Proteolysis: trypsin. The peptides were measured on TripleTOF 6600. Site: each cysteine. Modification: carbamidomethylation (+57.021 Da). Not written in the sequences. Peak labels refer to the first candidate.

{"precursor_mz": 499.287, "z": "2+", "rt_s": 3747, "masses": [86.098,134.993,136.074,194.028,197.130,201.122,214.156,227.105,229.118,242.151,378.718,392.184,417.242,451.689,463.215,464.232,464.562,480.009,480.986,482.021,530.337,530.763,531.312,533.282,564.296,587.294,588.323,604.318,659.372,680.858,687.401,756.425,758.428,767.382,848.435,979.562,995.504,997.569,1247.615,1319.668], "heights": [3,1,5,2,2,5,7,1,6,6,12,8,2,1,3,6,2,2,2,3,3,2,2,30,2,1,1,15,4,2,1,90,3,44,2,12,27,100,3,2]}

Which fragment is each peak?
y3+ = 417.242; y4+ = 530.337; y5+ = 659.372; y6+ = 756.425; y6++ = 378.718; b2+ = 242.151; b5-NH3+ = 564.296; a2+ = 214.156; prec+ = 997.569; immonium L/I = 86.098

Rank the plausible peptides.
QLPELIER [high, 99%]

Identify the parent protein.
DNA gyrase subunit B (gyrB, A0A0F4TWV7), residues 520 to 527 (shared; other genes: 1).